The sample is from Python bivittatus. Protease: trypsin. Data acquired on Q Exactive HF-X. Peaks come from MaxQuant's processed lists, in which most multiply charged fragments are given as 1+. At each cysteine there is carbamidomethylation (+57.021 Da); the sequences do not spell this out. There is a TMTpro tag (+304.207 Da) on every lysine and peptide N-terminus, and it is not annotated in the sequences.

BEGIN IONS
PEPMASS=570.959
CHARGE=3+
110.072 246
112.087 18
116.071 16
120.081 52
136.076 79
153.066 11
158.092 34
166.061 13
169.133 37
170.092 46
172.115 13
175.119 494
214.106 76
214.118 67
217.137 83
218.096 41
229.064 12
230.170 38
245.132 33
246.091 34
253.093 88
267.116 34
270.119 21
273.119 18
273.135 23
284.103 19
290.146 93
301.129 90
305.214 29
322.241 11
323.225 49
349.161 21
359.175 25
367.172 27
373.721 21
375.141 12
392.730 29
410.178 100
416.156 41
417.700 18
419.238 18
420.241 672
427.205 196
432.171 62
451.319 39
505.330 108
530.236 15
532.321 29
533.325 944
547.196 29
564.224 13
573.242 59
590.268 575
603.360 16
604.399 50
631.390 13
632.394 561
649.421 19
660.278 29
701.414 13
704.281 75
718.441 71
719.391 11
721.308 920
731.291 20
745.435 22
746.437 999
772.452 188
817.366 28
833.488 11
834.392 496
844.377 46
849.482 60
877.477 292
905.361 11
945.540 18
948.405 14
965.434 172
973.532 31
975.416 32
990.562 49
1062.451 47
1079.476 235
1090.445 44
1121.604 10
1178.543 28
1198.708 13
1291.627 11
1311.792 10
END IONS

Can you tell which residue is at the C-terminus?
It is arginine (R).

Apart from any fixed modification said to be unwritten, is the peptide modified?
No, nothing to report.

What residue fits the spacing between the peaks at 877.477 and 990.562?
Measured gap 113.085 versus residue mass 113.084: a match to leucine or isoleucine (L/I).

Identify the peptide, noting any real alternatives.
{"DIVNMLMYHDR": 0.99}

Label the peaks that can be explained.
mz,ion
175.119,y1
290.146,y2
427.205,y3
214.106,y3^2+
590.268,y4
721.308,y5
834.392,y6
417.700,y6^2+
965.434,y7
1079.476,y8
1178.543,y9
1291.627,y10
420.241,b1
533.325,b2
632.394,b3
746.437,b4
877.477,b5
990.562,b6
1121.604,b7
158.092,y1-17
273.119,y2-17
410.178,y3-17
573.242,y4-17
704.281,y5-17
817.366,y6-17
948.405,y7-17
1062.451,y8-17
973.532,b6-17
505.330,a2
604.399,a3
718.441,a4
849.482,a5
214.118,int(VN)
217.137,int(ML-28)
218.096,int(NM-28)
245.132,int(ML)
246.091,int(NM)
253.093,int(HD)
273.135,int(YH-28)
301.129,int(YH)
359.175,int(NML)
416.156,int(YHD)
432.171,int(MYH)
547.196,int(MYHD)
110.072,Imm-H
112.087,Imm-R-17
136.076,Imm-Y
305.214,intact tag

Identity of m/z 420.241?
That peak, m/z 420.241, is b1: the first residue (D), charge 1+.

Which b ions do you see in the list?
b1, b2, b3, b4, b5, b6 and b7.

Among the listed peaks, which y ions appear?
y1, y2, y3, y4, y5, y6, y7, y8, y9 and y10.

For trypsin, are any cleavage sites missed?
No missed sites.